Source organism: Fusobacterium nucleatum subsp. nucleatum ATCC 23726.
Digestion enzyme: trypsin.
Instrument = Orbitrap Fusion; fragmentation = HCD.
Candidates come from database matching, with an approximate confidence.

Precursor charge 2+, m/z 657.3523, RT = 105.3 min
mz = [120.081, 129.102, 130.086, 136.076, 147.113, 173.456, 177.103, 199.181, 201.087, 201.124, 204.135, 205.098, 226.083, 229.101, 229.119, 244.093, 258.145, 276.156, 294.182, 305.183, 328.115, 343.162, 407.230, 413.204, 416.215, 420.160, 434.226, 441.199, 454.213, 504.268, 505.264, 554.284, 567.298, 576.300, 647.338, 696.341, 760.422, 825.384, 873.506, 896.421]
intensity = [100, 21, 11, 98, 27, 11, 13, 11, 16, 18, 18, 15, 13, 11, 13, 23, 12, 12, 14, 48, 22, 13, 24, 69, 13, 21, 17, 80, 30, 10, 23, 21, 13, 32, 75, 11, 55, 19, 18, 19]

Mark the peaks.
147.113 [y1 +K] | 204.135 [y2 +G] | 305.183 [y3 +T] | 434.226 [y4 +E] | 505.264 [y5 +A] | 576.300 [y6 +A] | 647.338 [y7 +A] | 760.422 [y8 +I] | 873.506 [y9 +L] | 328.115 [b3 +(-17.03)-QTD] | 441.199 [b4 +L] | 554.284 [b5 +L] | 129.102 [y1-H2O] | 130.086 [y1-NH3] | 416.215 [y4-H2O] | 413.204 [a4] | 201.087 [AE internal] | 201.124 [DL-CO internal] | 229.119 [DL internal] | 343.162 [AAAE internal]

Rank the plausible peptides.
(-17.03)-QTDLLIAAAETGK, 99%